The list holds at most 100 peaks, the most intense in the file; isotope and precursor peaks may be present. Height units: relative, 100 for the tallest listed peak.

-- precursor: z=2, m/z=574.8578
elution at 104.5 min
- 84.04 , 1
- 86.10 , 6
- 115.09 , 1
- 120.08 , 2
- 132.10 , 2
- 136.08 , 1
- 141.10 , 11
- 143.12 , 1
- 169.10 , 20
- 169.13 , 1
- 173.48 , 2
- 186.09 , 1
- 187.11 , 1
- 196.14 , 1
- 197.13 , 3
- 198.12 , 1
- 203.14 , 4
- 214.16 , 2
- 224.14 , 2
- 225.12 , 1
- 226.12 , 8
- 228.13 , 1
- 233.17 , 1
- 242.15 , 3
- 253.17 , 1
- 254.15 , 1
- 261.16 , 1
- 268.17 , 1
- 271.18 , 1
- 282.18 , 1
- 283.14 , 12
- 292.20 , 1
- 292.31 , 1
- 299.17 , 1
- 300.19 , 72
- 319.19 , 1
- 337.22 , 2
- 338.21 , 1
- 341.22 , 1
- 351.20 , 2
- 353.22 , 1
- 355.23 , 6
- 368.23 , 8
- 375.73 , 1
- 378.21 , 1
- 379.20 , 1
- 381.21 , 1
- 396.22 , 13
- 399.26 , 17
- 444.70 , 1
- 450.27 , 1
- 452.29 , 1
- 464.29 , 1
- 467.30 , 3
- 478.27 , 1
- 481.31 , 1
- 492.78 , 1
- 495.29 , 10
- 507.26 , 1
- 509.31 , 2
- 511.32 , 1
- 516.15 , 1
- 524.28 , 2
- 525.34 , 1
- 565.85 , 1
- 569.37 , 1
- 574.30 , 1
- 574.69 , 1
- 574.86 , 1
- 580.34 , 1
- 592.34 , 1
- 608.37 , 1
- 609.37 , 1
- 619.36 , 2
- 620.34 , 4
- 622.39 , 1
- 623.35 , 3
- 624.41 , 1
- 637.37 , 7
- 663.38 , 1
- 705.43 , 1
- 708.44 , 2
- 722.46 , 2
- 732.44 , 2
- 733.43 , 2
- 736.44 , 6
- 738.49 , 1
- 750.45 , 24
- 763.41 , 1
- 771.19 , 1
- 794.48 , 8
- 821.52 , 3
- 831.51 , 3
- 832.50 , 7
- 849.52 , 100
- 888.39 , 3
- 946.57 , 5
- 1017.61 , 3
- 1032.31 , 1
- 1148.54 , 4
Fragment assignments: 132.10 -> y1; 203.14 -> y2; 300.19 -> y3; 399.26 -> y4; 569.37 -> y6; 794.48 -> y8; 242.15 -> b2; 355.23 -> b3; 452.29 -> b4; 580.34 -> b5; 637.37 -> b6; 750.45 -> b7; 849.52 -> b8; 946.57 -> b9; 1017.61 -> b10; 282.18 -> y3-18; 224.14 -> b2-18; 225.12 -> b2-17; 337.22 -> b3-18; 338.21 -> b3-17; 619.36 -> b6-18; 620.34 -> b6-17; 732.44 -> b7-18; 733.43 -> b7-17; 831.51 -> b8-18; 832.50 -> b8-17; 214.16 -> a2; 609.37 -> a6; 722.46 -> a7; 821.52 -> a8; 565.85 -> precursor-18^2+; 574.86 -> precursor^2+; 141.10 -> int(PA-28); 169.10 -> int(PA); 169.13 -> int(VP-28); 186.09 -> int(QG); 197.13 -> int(VP); 198.12 -> int(PQ-28); 226.12 -> int(PQ); 268.17 -> int(VPA); 283.14 -> int(PQG); 299.17 -> int(QGI); 396.22 -> int(LPQG); 495.29 -> int(PQGIV); 592.34 -> int(PQGIVP); 84.04 -> imm Q-17; 86.10 -> imm L/I
Top hit: QLLPQGIVPAL
P(correct): 99%
Modified residues: none; Formula: C54H93N13O14; Precursor mass error: +4.0 ppm; Matched intensity: 85%; Cleavages seen: 9 of 10; Species: Homo sapiens; Precursor neutral mass: 1147.701 Da

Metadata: The material is from Homo sapiens. The sample: run type: fraction series; strain: SK-N-MC expressing HLA-A*02:01; material: cells; health: Ewing sarcoma; treatment: untreated; extract: HLA class I peptides (bb7.2 immunoprecipitation); fraction: 6. Note that the peptides were measured with no protease digestion. The instrument was Orbitrap Fusion.